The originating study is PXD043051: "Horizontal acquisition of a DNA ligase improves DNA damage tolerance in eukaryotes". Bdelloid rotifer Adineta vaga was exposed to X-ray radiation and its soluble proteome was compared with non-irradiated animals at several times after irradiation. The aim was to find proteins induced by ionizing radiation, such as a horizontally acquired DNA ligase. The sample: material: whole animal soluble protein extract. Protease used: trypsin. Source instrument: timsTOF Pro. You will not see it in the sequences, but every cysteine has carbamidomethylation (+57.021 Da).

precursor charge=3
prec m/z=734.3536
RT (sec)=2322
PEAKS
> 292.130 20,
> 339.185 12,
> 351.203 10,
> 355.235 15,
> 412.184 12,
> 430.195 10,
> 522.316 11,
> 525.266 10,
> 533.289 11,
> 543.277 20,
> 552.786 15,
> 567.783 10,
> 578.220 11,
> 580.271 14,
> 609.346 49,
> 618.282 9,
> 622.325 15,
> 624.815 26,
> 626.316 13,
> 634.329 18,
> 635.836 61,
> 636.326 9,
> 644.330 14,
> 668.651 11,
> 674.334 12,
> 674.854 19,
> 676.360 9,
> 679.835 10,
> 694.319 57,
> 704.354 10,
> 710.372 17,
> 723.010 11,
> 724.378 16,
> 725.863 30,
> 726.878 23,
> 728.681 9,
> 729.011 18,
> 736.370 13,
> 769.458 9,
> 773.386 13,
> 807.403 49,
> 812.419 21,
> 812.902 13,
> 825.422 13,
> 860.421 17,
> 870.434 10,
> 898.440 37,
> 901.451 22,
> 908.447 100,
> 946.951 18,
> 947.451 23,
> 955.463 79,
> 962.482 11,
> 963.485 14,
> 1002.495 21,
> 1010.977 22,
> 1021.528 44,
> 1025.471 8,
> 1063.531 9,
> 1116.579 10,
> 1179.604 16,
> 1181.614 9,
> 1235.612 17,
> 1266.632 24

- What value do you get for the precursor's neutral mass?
  2200.039 Da, where the mass equals 3 times (m/z − 1.00728).

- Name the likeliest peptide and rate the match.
  YQNGN[+0.9840]GFALTATHTDSPHLR
Estimated confidence: 95%
Also possible: none close

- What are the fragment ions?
  y4 (522.32), y5 (609.35), y6 (724.38), y7 (825.42), y8 (962.48), y9 (1063.53), y10^2+ (567.78), y11 (1235.61), y12^2+ (674.85), y13^2+ (710.37), y15^2+ (812.42), y17^2+ (898.44), y18^2+ (955.46), b2 (292.13), b5 (578.22), y18-NH3^2+ (946.95), y19-NH3^2+ (1010.98), prec-NH3^3+ (728.68), prec-NH3^3+ 13C (729.01), y18-NH3^2+ 13C (947.45)

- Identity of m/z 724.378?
  Peak m/z 724.378 -> y6: the last 6 residues (DSPHLR), charge 1+.